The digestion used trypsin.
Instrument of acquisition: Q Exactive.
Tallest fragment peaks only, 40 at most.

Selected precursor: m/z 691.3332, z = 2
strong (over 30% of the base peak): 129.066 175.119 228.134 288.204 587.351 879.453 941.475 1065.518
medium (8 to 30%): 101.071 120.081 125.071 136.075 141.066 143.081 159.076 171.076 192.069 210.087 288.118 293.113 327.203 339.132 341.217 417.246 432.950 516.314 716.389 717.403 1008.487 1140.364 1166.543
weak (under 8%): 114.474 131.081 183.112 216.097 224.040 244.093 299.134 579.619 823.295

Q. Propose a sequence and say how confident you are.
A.
- GASTGEYEAVELR | very strong, 99%

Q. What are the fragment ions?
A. a2 101.071 | b2 129.066 | internal AS-CO 131.081 | immonium Y 136.075 | internal AS-H2O 141.066 | internal AS 159.076 | y1 175.119 | b3 216.097 | internal TGE 288.118 | y2 288.204 | internal EY 293.113 | b4-H2O 299.134 | y3 417.246 | y4 516.314 | y5 587.351 | y6 716.389 | y7 879.453 | y8 1008.487 | y9 1065.518

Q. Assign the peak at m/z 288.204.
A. m/z 288.204 represents y2, namely the last 2 residues (LR), charge 1+.